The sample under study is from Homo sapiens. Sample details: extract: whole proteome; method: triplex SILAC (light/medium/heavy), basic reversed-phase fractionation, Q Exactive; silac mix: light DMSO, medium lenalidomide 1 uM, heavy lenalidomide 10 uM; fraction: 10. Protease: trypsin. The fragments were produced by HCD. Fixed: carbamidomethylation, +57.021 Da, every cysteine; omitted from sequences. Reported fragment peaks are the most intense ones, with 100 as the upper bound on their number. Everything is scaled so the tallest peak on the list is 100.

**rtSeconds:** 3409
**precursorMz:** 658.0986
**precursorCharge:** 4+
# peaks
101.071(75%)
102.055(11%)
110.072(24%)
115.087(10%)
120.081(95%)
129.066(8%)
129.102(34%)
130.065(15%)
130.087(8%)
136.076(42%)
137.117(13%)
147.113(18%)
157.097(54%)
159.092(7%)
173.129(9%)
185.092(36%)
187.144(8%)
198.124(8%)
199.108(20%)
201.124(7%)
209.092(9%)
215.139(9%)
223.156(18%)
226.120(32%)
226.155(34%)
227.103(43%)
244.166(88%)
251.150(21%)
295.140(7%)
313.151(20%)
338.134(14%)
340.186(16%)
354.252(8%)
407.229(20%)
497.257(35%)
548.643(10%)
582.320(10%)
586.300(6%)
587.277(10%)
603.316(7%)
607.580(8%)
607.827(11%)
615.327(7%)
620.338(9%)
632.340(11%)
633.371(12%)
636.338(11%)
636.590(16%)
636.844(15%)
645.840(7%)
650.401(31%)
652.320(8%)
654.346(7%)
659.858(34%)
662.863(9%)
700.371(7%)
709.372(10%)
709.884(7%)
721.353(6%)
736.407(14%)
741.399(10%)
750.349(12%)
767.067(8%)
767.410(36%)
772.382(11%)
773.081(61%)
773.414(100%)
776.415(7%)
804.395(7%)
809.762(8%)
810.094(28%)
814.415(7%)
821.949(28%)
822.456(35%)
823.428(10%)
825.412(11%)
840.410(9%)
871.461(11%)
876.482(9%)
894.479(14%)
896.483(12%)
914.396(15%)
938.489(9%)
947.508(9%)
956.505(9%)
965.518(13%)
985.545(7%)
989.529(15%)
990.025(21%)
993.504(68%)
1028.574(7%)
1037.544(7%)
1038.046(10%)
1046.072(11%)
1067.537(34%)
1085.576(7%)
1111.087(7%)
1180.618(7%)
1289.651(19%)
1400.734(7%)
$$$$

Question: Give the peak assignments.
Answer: 147.113 (y1 +K), 244.166 (y2 +P), 407.229 (y3 +Y), 620.338 (y5 +NV), 767.410 (y6 +F), 993.504 (y8 +PE), 497.257 (y8++), 1289.651 (y11 +PAQ), 709.372 (y12++ +K), 821.949 (y14++ +PK), 989.529 (y17++ +STF), 1046.072 (y18++ +L), 773.081 (y20+++ +PE), 636.338 (y22++++ +PQ), 185.092 (b2 +SP), 313.151 (b3 +Q), 840.410 (b8), 129.102 (y1-H2O), 130.087 (y1-NH3), 226.155 (y2-H2O), 603.316 (y5-NH3), 1400.734 (y12-NH3), 700.371 (y12-H2O++), 1037.544 (y18-NH3++), 295.140 (b3-H2O), 721.353 (b7-H2O), 157.097 (a2), 173.129 (int. LS-CO), 198.124 (int. PQ-CO), 199.108 (int. PE-CO), 201.124 (int. LS), 209.092 (int. PE-H2O), 226.120 (int. PQ), 227.103 (int. PE), 340.186 (int. PEL), 354.252 (int. PKK), 650.401 (int. PKKPAQ), 750.349 (int. PEFNVY), 101.071 (Q immonium), 102.055 (E immonium), 120.081 (F immonium), 136.076 (Y immonium), 636.590 (y22++++ iso1), 636.844 (y22++++ iso2), 773.414 (y20+++ iso1), 822.456 (y14++ iso1), 990.025 (y17++ iso1), 1038.046 (y18-NH3++ iso1)

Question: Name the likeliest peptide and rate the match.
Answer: SPQPELSTFPKKPAQPEFNVYPK [very strong]